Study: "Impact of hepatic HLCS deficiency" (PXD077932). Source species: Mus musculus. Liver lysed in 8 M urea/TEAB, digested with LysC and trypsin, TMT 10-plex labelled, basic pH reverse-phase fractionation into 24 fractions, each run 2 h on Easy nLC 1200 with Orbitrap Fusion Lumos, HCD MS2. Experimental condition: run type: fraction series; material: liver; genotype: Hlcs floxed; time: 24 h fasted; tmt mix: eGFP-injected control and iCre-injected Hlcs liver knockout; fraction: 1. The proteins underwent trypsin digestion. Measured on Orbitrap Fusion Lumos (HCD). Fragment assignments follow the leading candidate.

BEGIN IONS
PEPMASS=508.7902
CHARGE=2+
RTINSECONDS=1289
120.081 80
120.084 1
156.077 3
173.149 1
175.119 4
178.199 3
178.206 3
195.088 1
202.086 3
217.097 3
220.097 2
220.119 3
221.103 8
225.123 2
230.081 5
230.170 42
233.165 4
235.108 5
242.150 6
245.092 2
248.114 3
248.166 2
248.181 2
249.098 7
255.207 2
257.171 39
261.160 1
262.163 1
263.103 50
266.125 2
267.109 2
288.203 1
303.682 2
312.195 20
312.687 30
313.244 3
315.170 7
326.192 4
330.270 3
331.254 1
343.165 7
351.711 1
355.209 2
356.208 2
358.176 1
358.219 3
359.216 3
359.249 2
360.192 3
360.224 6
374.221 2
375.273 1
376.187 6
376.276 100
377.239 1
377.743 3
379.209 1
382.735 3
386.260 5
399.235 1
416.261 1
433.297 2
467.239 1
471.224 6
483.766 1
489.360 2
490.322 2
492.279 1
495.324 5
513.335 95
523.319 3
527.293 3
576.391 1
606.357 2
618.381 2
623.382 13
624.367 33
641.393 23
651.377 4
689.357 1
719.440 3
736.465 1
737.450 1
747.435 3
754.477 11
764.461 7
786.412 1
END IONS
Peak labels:
- 376.276: y1 +K[+229.1629]
- 513.335: y2 +H
- 641.393: y4 +AG
- 261.160: b2 +FL
- 376.187: b3 +D
- 359.249: y1-NH3
- 495.324: y2-H2O
- 623.382: y4-H2O
- 624.367: y4-NH3
- 312.687: y4-NH3^2
- 358.176: b3-H2O
- 233.165: a2
- 195.088: int(GH)
- 266.125: int(AGH)
- 120.081: immonium F
- 230.170: cleaved tag
Suggested sequence: FLDAGHK[+229.1629], 75% / another sequence or form, 25%
Neutral mass: 1015.566 Da